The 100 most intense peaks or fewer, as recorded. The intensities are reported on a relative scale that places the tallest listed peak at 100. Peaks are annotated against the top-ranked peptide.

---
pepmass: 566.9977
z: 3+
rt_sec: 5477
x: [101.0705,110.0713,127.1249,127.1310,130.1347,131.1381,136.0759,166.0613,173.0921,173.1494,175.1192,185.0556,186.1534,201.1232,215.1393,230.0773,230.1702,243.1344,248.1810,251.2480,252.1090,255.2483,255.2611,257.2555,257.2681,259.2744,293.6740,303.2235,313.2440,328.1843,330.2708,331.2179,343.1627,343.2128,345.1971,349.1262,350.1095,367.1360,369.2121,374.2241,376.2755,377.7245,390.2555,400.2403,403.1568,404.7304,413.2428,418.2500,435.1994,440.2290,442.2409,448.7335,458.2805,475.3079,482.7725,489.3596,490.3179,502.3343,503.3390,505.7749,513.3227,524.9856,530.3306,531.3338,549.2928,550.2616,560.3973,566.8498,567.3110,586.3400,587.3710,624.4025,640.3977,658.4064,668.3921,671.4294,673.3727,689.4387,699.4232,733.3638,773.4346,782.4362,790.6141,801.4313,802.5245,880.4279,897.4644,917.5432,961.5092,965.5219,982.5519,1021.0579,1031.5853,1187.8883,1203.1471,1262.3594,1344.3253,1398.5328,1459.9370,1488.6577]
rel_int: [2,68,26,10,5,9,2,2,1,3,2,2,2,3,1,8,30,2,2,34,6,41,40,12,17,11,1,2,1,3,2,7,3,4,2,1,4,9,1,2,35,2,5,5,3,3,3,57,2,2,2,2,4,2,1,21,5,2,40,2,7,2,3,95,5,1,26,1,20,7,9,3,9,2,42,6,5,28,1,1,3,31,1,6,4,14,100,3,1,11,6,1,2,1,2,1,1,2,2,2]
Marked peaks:
  376.2755 y1+ +K[TMT6plex]
  489.3596 y2+ +L
  560.3973 y3+ +A
  689.4387 y4+ +E
  802.5245 y5+ +I
  917.5432 y6+ +D
  1031.5853 y7+ +N
  331.2179 b1+ +[TMT6plex]-T
  418.2500 b2+ +S
  531.3338 b3+ +I
  668.3921 b4+ +H
  782.4362 b5+ +N
  897.4644 b6+ +D
  505.7749 b7++ +I
  671.4294 y4-H2O+
  400.2403 b2-H2O+
  513.3227 b3-H2O+
  880.4279 b6-NH3+
  440.2290 b6-H2O++
  303.2235 a1+
  390.2555 a2+
  503.3390 a3+
  640.3977 a4+
  201.1232 internal SI
  215.1393 internal IE-CO
  230.0773 internal ND
  243.1344 internal IE
  252.1090 internal HN
  343.1627 internal NDI
  367.1360 internal HND
  110.0713 imm. H
  230.1702 intact tag
  127.1249 reporter
  127.1310 reporter
  130.1347 reporter
  131.1381 reporter
Candidates, best first:
1) [TMT6plex]-TSIHNDIEALK[TMT6plex] 0.99
PTMs: a TMT 6/10/11-plex tag on the N-terminus and a TMT 6/10/11-plex tag on K11
Monoisotopic mass: 1697.9718 Da
Error: -0.3 ppm
Intensity explained: 69%
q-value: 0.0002
From protein: Apolipoprotein A-Ib (A0A3Q2D4Y7)
Location: 104-114
Taxon: Cyprinodon variegatus
Likely interfering peptide: [TMT6plex]-DLQSQIQAPNK[TMT6plex] (3+, m/z 567.33): b2+ 458.2805, y2+ 490.3179, b3+ 586.3400, y3+ 587.3710, y4+ 658.4064, b4+ 673.3727, b5+ 801.4313

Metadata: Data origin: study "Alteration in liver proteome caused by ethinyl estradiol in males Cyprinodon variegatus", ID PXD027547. This one is from Cyprinodon variegatus. Experimental condition: run type: fraction series; material: liver; sex: male; TMT mix: 5 ethinyl estradiol 100 ng/L pools and 5 solvent control (DMSO) pools; time: 7 days exposure. Enzymatic digestion was performed using trypsin. Instrument = LTQ Orbitrap Elite.